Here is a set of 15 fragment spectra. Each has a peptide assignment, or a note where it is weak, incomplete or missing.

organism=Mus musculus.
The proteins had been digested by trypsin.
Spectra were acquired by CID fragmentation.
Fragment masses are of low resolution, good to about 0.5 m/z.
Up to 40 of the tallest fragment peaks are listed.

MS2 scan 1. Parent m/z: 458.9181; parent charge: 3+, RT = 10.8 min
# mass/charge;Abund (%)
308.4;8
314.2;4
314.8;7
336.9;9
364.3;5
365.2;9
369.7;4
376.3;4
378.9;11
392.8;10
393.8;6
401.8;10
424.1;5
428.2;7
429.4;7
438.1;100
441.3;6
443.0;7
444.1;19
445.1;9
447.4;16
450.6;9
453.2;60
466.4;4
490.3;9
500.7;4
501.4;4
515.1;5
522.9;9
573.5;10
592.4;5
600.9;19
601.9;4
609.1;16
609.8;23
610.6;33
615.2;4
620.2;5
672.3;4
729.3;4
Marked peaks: 438.1 is y11(2+); 501.4 is b3 +(+229.16)-TLG; 672.3 is b6 +GGG; 336.9 is b6(2+); 365.2 is b7(2+) +G; 600.9 is b13(2+); 522.9 is y13(2+) or b12(2+); 453.2 is parent-H2O(3+)
Possible identities:
1. (+229.16)-TLGGGGGGGSGGRR [0.99]
Elemental formula: C51[13C]4H96N21[15N]O19

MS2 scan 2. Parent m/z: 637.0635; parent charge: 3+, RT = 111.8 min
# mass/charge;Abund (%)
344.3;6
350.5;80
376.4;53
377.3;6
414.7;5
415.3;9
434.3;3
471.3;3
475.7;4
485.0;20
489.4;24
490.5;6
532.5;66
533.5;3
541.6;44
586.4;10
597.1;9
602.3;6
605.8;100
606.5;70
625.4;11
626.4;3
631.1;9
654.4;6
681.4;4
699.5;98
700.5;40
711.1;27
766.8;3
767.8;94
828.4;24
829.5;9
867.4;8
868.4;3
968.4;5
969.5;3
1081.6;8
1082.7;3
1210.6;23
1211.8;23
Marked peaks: 376.4 is y1 +K(+229.16); 489.4 is y2 +L; 602.3 is y3 +L; 699.5 is y4 +P; 350.5 is y4(2+); 828.4 is y5 +E; 414.7 is y5(2+); 586.4 is b3 +(+229.16)-QEV; 867.4 is b6 +PLA; 434.3 is b6(2+); 968.4 is b7 +T; 485.0 is b7(2+); 1081.6 is b8 +L; 541.6 is b8(2+); 1210.6 is b9 +E; 605.8 is b9(2+); 654.4 is b10(2+) +P; 711.1 is b11(2+) +L; 767.8 is b12(2+) +L; 681.4 is y4-H2O; 475.7 is b7-H2O(2+); 532.5 is b8-H2O(2+); 597.1 is b9-H2O(2+); 631.1 is parent-H2O(3+); 377.3 is y1+i; 490.5 is y2+i; 700.5 is y4+i; 829.5 is y5+i; 868.4 is b6+i; 969.5 is b7+i; 1082.7 is b8+i
Possible identities:
1. (+229.16)-QEVPLATLEPLLK(+229.16) [0.99]
Elemental formula: C83[13C]8H155N17[15N]2O24

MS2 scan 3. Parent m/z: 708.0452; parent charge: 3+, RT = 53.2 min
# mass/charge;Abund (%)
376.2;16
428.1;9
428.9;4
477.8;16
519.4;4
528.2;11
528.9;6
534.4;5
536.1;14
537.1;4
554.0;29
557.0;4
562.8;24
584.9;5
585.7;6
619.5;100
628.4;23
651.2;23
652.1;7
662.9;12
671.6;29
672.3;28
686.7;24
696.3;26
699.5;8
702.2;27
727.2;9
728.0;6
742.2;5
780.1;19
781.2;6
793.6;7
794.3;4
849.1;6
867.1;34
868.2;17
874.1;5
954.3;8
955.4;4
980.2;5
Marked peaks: 376.2 is y1 +K(+229.16); 536.1 is y2 +C(+57.02); 651.2 is y3 +D; 780.1 is y4 +E; 867.1 is y5 +S; 980.2 is y6 +L; 584.9 is y8(2+) +TS; 428.1 is b6(2+); 954.3 is b7 +V; 477.8 is b7(2+); 528.2 is b8(2+) +T; 628.4 is b10(2+) +SL; 671.6 is b11(2+) +S; 849.1 is y5-H2O; 562.8 is b9-H2O(2+); 619.5 is b10-H2O(2+); 662.9 is b11-H2O(2+); 727.2 is b12-H2O(2+) or y11(2+); 702.2 is parent-H2O(3+); 537.1 is y2+i; 781.2 is y4+i; 868.2 is y5+i; 955.4 is b7+i
Possible identities:
1. (+229.16)-LAQQNAVTSLSEDC(+57.02)K(+229.16) [0.99]
Elemental formula: C83[13C]8H154N22[15N]2O31S

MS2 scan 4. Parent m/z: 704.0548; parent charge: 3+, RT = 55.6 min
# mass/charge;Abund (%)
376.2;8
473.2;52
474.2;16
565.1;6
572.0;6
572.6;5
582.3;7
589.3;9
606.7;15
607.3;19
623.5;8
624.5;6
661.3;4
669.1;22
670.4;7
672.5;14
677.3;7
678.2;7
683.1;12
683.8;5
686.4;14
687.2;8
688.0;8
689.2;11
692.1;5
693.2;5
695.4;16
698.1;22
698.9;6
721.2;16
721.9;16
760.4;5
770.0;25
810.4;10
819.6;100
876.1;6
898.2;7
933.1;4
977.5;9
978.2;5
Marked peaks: 376.2 is y1 +K(+229.16); 607.3 is b7(2+); 721.2 is b9(2+) +TQ; 770.0 is b10(2+) +P; 473.2 is y2 or b2; 810.4 is b11-H2O(2+) or y11-H2O(2+); 819.6 is y11(2+) or b11(2+); 698.1 is parent-H2O(3+)
Possible identities:
1. (+229.16)-RSYQFWDTQPVPK(+229.16) [0.98]
Elemental formula: C93[13C]8H150N22[15N]2O25

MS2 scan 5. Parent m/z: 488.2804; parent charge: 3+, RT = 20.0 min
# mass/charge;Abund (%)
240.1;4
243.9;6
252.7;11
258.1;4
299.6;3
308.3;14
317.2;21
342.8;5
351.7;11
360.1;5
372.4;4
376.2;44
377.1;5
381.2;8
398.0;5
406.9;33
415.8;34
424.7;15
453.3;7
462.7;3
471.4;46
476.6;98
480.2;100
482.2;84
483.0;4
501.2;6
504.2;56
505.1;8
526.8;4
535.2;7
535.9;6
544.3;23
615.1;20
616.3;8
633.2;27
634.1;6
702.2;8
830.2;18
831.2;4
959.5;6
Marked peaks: 376.2 is y1 +K(+229.16); 504.2 is y2 +Q; 252.7 is y2(2+); 633.2 is y3 +E; 317.2 is y3(2+); 381.2 is y4(2+) +Q; 424.7 is y5(2+) +S; 501.2 is b3 +(+229.16)-ATV; 615.1 is b4 +N; 308.3 is b4(2+); 702.2 is b5 +S; 351.7 is b5(2+); 830.2 is b6 +Q; 415.8 is b6(2+); 480.2 is b7(2+) +E; 544.3 is b8(2+) +Q; 406.9 is b6-H2O(2+); 471.4 is b7-H2O(2+); 535.2 is b8-H2O(2+); 377.1 is y1+i; 505.1 is y2+i; 616.3 is b4+i; 634.1 is y3+i
Possible identities:
1. (+229.16)-ATVNSQEQK(+229.16) [0.99]
Elemental formula: C56[13C]8H109N15[15N]2O21

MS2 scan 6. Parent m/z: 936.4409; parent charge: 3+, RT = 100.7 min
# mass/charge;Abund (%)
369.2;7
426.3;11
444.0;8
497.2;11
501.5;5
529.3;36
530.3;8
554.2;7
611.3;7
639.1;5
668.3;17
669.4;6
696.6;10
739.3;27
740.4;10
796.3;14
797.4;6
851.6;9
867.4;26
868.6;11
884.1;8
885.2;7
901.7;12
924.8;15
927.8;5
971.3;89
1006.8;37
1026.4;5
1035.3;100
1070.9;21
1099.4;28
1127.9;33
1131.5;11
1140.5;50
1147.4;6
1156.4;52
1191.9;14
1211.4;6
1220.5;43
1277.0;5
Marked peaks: 529.3 is y5; 444.0 is y6(2+) +K(+229.16); 501.5 is y7(2+) +D; 639.1 is y9(2+) +QF; 696.6 is y10(2+) +D; 971.3 is y15(2+); 1006.8 is y16(2+) +A; 1035.3 is y17(2+) +G; 1070.9 is y18(2+) +A; 1099.4 is y19(2+) +G; 1127.9 is y20(2+) +G; 1156.4 is y21(2+) +G; 1191.9 is y22(2+) +A; 1220.5 is y23(2+) +G; 1277.0 is y24(2+) +L; 851.6 is y24(3+); 369.2 is b4; 426.3 is b5 +G; 497.2 is b6 +A; 554.2 is b7 +G; 611.3 is b8 +G; 668.3 is b9 +G; 739.3 is b10 +A; 796.3 is b11 +G; 867.4 is b12 +A; 1140.5 is b22(2+); 530.3 is y5+i; 669.4 is b9+i; 740.4 is b10+i; 797.4 is b11+i
Possible identities:
1. (+42.01)-AAALGAGGGAGAGDDDFDQFDK(+229.16)PGAER [0.99]
Elemental formula: C116[13C]4H180N33[15N]O44

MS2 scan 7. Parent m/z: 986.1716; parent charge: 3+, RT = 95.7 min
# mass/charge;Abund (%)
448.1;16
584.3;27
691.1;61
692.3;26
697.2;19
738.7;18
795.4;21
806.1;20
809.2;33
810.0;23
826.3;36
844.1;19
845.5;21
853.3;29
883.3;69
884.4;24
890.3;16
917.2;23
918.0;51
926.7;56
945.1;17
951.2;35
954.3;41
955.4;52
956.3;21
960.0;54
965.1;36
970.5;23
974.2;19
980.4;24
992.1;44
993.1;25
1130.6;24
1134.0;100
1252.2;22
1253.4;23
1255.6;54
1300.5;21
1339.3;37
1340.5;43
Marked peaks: 448.1 is y3 +IC(+57.02)R; 691.1 is y5 +QD; 806.1 is y6 +D; 992.1 is y7 +W; 1252.2 is y9 +FI; 1339.3 is y10 +S; 738.7 is y11(2+) +H; 890.3 is y14(2+) +AC(+57.02)A; 1130.6 is y19(2+); 1300.5 is y22(2+) +LLL; 584.3 is b3 +(+229.16)-QLL; 697.2 is b4 +L; 826.3 is b5 +E; 883.3 is b6 +G; 809.2 is b13(2+); 853.3 is b14(2+) +S; 926.7 is b15(2+) +F; 1134.0 is b18(2+) +IWD; 1255.6 is b20(2+) +QD; 917.2 is b15-H2O(2+); 692.3 is y5+i; 884.4 is b6+i; 993.1 is y7+i
Possible identities:
1. (+229.16)-QLLLEGVPVAC(+57.02)AHSFIWDQDIC(+57.02)R [0.99]
Elemental formula: C129[13C]4H207N34[15N]O37S2

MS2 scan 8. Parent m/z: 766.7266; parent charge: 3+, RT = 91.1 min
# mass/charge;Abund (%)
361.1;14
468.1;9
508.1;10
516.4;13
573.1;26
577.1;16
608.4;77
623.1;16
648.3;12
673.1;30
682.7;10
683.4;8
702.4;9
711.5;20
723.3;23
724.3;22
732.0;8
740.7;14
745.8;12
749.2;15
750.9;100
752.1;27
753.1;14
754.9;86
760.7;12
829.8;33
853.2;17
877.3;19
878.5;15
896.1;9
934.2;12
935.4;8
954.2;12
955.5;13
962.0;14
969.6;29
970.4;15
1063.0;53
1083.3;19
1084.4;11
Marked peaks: 361.1 is y2 +WR; 508.1 is y3 +F; 623.1 is y4 +D; 752.1 is y5 +E; 853.2 is y6 +T; 954.2 is y7 +T; 1083.3 is y8 +E; 682.7 is y11(2+) +PLA; 577.1 is b3 +(+229.16)-AYI; 648.3 is b4 +A; 749.2 is b5 +T; 877.3 is b6 +Q; 934.2 is b7 +G; 608.4 is b10(2+) +PLA; 723.3 is b12(2+) +ET; 896.1 is b15(2+) +TED; 969.6 is b16(2+) +F; 1063.0 is b17(2+) +W; 829.8 is b14-H2O(2+); 760.7 is parent-H2O(3+); 753.1 is y5+i; 935.4 is b7+i; 1084.4 is y8+i
Possible identities:
1. (+229.16)-AYIATQGPLAETTEDFWR [0.99]
Elemental formula: C102[13C]4H157N24[15N]O32

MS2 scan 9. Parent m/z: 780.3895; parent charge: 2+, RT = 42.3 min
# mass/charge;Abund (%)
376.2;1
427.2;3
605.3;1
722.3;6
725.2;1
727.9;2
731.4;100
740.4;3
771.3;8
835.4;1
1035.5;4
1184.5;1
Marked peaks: 376.2 is y1 +K(+229.16); 605.3 is y4 +SAA; 835.4 is y6 +TE; 1035.5 is y8 +AE; 725.2 is b5; 427.2 is b3-H3PO4; 731.4 is parent-H3PO4(2+); 771.3 is parent-H2O(2+)
Possible identities:
1. (+229.16)-AGS(+79.97)AETESAAK(+229.16) [0.99]
Elemental formula: C56[13C]8H109N14[15N]2O26P

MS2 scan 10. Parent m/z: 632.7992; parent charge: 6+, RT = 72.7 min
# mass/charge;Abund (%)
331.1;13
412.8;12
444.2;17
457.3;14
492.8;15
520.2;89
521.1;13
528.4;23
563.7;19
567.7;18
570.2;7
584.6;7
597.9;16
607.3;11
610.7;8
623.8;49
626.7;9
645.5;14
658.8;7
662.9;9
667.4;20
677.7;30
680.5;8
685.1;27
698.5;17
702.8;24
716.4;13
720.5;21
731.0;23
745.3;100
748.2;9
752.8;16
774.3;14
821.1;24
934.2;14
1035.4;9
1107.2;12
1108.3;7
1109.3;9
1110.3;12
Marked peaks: 745.3 is y10(2+); 331.1 is b1 +(+229.16)-T; 698.5 is b6; 457.3 is a3 or b9(2+); 528.4 is a4 or b11(2+)
Possible identities:
1. (+229.16)-TPGAAASGAAAASEDGSC(+57.02)GC(+57.02)LPNPGTFEEC(+57.02)HRK(+229.16) [0.60]
2. none of these [0.40]

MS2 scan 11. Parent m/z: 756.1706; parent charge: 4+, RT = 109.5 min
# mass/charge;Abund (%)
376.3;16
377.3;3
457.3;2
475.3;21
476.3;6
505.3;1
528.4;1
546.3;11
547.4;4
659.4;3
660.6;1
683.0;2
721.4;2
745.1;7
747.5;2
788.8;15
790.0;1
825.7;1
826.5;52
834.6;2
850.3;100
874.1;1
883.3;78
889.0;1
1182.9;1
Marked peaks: 376.3 is y1 +K(+229.16); 475.3 is y2 +V; 546.3 is y3 +A; 659.4 is y4 +L; 788.8 is b18(3+); 826.5 is b19(3+) +L; 850.3 is b20(3+) +A; 883.3 is b21(3+) +V; 377.3 is y1+i; 476.3 is y2+i; 547.4 is y3+i
Possible identities:
1. (+229.16)-RPIAQWHTLQVEEEVDAMLAVK(+229.16) [0.90]
Elemental formula: C130[13C]8H223N33[15N]2O38S

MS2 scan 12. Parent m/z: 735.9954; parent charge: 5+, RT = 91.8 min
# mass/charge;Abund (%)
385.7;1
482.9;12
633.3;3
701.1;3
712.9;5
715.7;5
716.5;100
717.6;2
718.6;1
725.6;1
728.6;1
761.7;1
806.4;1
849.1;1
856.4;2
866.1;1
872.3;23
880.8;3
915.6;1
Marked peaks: 633.3 is y4; 482.9 is y7(2+) +PPH; 856.4 is b6-NH3; 872.3 is b17-H3PO4(3+); 716.5 is parent-H3PO4(5+)
Possible identities:
1. (+229.16)-AC(+57.02)EVALEEIK(+229.16)VETEK(+229.16)QS(+79.97)PPHGEAK(+229.16) [0.80]
2. (+229.16)-AC(+57.02)EVALEEIK(+229.16)VET(+79.97)EK(+229.16)QSPPHGEAK(+229.16) [0.10]
Positional isomers that this scan does not fully resolve.

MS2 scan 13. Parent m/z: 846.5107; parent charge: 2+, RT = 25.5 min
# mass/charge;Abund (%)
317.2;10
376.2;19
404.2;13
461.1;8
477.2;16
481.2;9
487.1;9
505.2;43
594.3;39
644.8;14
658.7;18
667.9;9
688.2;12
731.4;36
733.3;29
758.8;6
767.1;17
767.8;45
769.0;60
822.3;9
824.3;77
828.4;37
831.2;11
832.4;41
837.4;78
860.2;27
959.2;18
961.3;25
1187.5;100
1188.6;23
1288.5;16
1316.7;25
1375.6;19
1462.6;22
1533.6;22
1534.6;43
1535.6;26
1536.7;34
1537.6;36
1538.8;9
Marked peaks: 376.2 is y1 +K(+229.16); 733.3 is y2 +K(+229.16); 832.4 is y3 +V; 961.3 is y4 +E; 481.2 is y4(2+); 1187.5 is y6 +PE; 594.3 is y6(2+); 1288.5 is y7 +T; 644.8 is y7(2+); 1375.6 is y8 +S; 688.2 is y8(2+); 317.2 is b1 +(+229.16)-S; 404.2 is b2 +S; 505.2 is b3 +T; 731.4 is b5 +PE; 860.2 is b6 +E; 959.2 is b7 +V; 1316.7 is b8 +K(+229.16); 658.7 is b8(2+); 487.1 is b3-H2O; 477.2 is a3; 837.4 is parent-H2O(2+); 1188.6 is y6+i
Possible identities:
1. (+229.16)-SSTPEEVK(+229.16)K(+229.16) [0.99]
Elemental formula: C66[13C]12H133N14[15N]3O23

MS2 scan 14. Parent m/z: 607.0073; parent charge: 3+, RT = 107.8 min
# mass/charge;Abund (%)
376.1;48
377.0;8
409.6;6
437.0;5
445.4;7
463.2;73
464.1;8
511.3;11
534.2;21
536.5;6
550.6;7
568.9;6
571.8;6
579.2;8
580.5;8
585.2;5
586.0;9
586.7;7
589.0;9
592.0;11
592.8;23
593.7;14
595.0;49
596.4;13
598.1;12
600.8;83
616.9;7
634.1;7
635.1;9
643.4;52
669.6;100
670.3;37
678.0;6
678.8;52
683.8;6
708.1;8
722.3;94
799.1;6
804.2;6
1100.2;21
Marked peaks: 376.1 is y1 +K(+229.16); 463.2 is y2 +S; 534.2 is y3 +A; 635.1 is y4 +T; 511.3 is b7(2+); 592.8 is b8(2+) +Y; 643.4 is b9(2+) +T; 678.8 is b10(2+) +A; 722.3 is b11(2+) +S; 585.2 is b3-H2O; 669.6 is b10-H2O(2+); 600.8 is parent-H2O(3+); 377.0 is y1+i; 464.1 is y2+i
Possible identities:
1. (+229.16)-YPLSSLMYTASK(+229.16) [0.90]
Elemental formula: C78[13C]8H137N15[15N]2O23S

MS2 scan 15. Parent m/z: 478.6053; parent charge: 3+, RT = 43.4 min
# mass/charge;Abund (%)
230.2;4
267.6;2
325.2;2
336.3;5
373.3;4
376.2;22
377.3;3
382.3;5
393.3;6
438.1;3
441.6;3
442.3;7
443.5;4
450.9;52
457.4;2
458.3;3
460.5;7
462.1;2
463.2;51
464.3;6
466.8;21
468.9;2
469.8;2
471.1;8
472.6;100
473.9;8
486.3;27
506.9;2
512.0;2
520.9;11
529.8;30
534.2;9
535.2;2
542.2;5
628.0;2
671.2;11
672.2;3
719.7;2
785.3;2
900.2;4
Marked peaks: 376.2 is y1 +K(+229.16); 463.2 is y2 +S; 534.2 is y3 +A; 267.6 is y3(2+); 382.3 is y5(2+) +ND; 471.1 is b2 +(+229.16)-LQ; 542.2 is b3 +A; 671.2 is b4 +E; 336.3 is b4(2+); 785.3 is b5 +N; 393.3 is b5(2+); 900.2 is b6 +D; 450.9 is b6(2+); 486.3 is b7(2+) +A; 529.8 is b8(2+) +S; 441.6 is b6-H2O(2+); 520.9 is b8-H2O(2+); 472.6 is parent-H2O(3+); 377.3 is y1+i; 464.3 is y2+i; 535.2 is y3+i; 672.2 is b4+i
Possible identities:
1. (+229.16)-LQAENDASK(+229.16) [0.99]
Elemental formula: C55[13C]8H106N14[15N]2O21